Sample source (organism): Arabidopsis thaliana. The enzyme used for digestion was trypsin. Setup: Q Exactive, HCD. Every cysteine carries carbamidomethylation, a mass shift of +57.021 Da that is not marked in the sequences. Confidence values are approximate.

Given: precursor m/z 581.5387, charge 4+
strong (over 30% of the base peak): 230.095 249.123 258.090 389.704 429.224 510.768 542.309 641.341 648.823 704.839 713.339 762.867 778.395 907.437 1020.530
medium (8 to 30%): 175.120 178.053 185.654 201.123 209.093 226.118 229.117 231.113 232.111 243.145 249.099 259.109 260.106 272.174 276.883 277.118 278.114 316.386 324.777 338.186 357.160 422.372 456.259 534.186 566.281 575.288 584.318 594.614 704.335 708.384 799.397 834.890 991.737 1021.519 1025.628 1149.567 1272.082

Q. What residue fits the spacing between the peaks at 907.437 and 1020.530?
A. The gap comes to 113.093. The residue that fits is leucine or isoleucine (L/I), residue mass 113.084.

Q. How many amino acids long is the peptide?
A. Residue count: 18.

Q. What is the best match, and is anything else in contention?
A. NKWIPCVEFELEHGFVYR
How sure: almost certain, 99%
Other candidates: none

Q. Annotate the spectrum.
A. 175.120 is y1, 201.123 is internal VE-CO, 226.118 is b2-NH3, 229.117 is internal VE, 230.095 is internal PC-CO, 232.111 is internal CV-CO, 243.145 is b2, 249.123 is internal EF-CO, 258.090 is internal PC, 259.109 is internal EF-H2O, 260.106 is internal CV, 277.118 is internal EF, 338.186 is y2, 357.160 is internal PCV, 389.704 is y6²⁺, 429.224 is b3, 510.768 is y8²⁺, 542.309 is b4, 566.281 is y9-H2O²⁺, 575.288 is y9²⁺, 584.318 is y4, 594.614 is y14³⁺, 641.341 is y5, 648.823 is y10²⁺, 704.335 is y11-H2O²⁺, 704.839 is y11-NH3²⁺, 713.339 is y11²⁺, 778.395 is y6, 799.397 is b6, 907.437 is y7, 1020.530 is y8, 1149.567 is y9